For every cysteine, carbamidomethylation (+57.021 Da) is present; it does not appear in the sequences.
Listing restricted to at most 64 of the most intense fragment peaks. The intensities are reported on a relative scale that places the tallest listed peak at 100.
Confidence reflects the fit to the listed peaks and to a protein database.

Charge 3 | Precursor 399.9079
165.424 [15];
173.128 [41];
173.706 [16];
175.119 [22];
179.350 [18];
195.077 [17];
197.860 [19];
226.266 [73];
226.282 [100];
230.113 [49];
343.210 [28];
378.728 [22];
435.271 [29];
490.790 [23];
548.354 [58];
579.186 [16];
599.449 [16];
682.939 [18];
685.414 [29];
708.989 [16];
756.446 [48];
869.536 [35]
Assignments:
- y1 +R, 175.119
- y3 +FI, 435.271
- y4 +L, 548.354
- y5 +H, 685.414
- y5++, 343.210
- y6 +A, 756.446
- y6++, 378.728
- y7 +L, 869.536
- y8-NH3++, 490.790
- a2, 173.128
- internal TQ, 230.113
What it could be: {"VTQLAHLFIR": "99%"}
Formula: C56H92N16O13
Precursor error: -0.9 ppm
Explained intensity: 54%
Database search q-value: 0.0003
Protein's organism: Chlamydomonas reinhardtii

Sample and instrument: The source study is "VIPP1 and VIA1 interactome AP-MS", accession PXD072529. Species listed for the study: Synechocystis sp. PCC 6803 and Chlamydomonas reinhardtii. Digitonin lysis, anti-VIPP1 (Protein A Dynabeads) or anti-FLAG M2 immunoprecipitation, SDS-PAGE, in-gel reduction, alkylation and trypsin digestion; nano-LC C18 with Orbitrap Exploris 480 FAIMS DDA or Orbitrap Astral DIA. Sample details: extract: co-immunoprecipitation eluate, in-gel trypsin digest. The peptides come from proteins digested with trypsin. Fragmentation | HCD.